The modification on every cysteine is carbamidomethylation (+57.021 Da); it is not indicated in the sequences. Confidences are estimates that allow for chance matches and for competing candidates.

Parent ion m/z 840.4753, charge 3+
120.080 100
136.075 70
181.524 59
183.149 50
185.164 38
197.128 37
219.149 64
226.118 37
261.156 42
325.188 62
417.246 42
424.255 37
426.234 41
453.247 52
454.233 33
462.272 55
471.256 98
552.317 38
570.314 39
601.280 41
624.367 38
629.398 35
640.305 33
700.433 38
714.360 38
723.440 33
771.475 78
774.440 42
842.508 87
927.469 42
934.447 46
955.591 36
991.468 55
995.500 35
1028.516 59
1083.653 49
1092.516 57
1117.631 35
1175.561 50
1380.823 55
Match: AGATAVVPETLEPSLQLAAAVLAQAK
Reliability: 90%
Next best: none found
Mods: none; Molecular formula: C112H191N29O36; Precursor error: +1.4 ppm; Explained intensity: 33%; Cleavages seen: 9 of 25; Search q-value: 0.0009; Measured neutral mass: 2518.404 Da; Order not fixed by the main ion series: A1-V6, V7-E12, P13-L15, V21-L22, A23-K26
Assignments:
y4 417.25
internal PSLQ 426.23
b6-H2O 453.25
b6 471.26
b7-H2O 552.32
y6 629.40
y7 700.43
y8 771.48
y9 842.51
y10 955.59
y11 1083.65
y14 1380.82

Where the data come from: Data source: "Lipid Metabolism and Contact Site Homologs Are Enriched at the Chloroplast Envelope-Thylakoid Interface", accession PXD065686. The biological material was derived from Lathyrus oleraceus. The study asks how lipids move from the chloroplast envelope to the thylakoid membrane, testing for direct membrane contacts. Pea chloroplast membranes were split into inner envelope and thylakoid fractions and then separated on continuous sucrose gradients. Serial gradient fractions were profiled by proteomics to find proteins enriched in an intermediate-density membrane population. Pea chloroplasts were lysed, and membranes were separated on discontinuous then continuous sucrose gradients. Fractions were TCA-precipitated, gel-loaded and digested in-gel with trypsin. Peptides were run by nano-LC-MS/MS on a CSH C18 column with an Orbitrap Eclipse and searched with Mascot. Digestion: trypsin. Run on Orbitrap Eclipse.